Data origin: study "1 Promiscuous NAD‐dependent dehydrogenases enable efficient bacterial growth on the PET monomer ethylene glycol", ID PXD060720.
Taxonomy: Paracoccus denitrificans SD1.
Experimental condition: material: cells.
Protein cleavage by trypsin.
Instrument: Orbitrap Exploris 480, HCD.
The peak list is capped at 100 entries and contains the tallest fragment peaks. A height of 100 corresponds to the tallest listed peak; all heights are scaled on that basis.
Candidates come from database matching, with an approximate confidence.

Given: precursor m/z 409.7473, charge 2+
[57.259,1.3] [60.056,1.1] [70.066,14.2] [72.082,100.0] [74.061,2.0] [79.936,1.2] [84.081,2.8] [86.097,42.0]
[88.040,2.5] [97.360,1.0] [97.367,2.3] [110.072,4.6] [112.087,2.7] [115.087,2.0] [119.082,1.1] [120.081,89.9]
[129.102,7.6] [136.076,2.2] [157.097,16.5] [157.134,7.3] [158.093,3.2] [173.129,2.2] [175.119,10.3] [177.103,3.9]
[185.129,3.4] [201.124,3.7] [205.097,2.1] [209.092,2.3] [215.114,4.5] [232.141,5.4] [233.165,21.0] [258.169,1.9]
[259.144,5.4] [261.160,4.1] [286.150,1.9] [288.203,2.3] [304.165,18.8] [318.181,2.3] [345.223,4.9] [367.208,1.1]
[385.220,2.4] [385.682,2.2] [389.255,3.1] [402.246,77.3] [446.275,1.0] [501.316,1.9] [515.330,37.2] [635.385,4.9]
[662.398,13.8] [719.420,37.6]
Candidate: VGFIGLGR (prob. 0.99)
Chemical formula: C38H63N11O9
Theoretical neutral mass: 817.4810 Da
Mass error: -1.2 ppm
Explained intensity: 86%
Bonds covered: 7 of 7
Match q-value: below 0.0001
Protein match: Tartronate semialdehyde reductase (Pden_3216, A1B703)
Residues: 3-10
Protein's organism: Paracoccus denitrificans
Observed mass: 817.480 Da
Labelled peaks: imm(V) at 72.082, imm(L/I) at 86.097, imm(R-NH3) at 112.087, imm(F) at 120.081, a2 at 129.102, b2 at 157.097, y1-NH3 at 158.093, y1 at 175.119, internal GF-CO at 177.103, internal GF at 205.097, y2-NH3 at 215.114, y2 at 232.141, internal FI-CO at 233.165, y5^2 at 258.169, internal FI at 261.160, b3 at 304.165, internal GFI at 318.181, y3 at 345.223, y4-NH3 at 385.220, y4 at 402.246, y5 at 515.330, y6 at 662.398, y7 at 719.420